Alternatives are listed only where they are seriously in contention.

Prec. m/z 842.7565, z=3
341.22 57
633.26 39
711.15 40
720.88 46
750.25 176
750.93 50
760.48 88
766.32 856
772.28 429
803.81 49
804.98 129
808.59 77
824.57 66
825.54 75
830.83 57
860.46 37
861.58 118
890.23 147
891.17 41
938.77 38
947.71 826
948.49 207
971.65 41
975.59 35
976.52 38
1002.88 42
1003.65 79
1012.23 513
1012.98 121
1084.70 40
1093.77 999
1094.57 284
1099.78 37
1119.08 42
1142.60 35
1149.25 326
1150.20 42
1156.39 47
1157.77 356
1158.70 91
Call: LVQYEN(+0.98)GDWQMLVDSKPYVIK, 0.95
Modified residues: deamidation on N6
Chemical formula: C116H176N26O35S
Monoisotopic mass: 2525.2512 Da
Mass error: -1.4 ppm
Cleavages seen: 8 of 20
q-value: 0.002
Neutral mass: 2525.248 Da
Order not shown by the fragments: L1-V2, Q10-K21
Peak labels: 633.26 (b5) | 711.15 (y12(2+)) | 772.28 (y19(3+)) | 803.81 (y13(2+)) | 861.58 (y14(2+)) | 890.23 (y15(2+)) | 947.71 (y16(2+)) | 1012.23 (y17(2+)) | 1093.77 (y18(2+)) | 1157.77 (y19(2+))

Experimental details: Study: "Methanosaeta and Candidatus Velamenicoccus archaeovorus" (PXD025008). Digested with trypsin. Which instrument and fragmentation? LTQ Orbitrap Velos and CID. The fragment scans are low resolution (about ±0.5 m/z).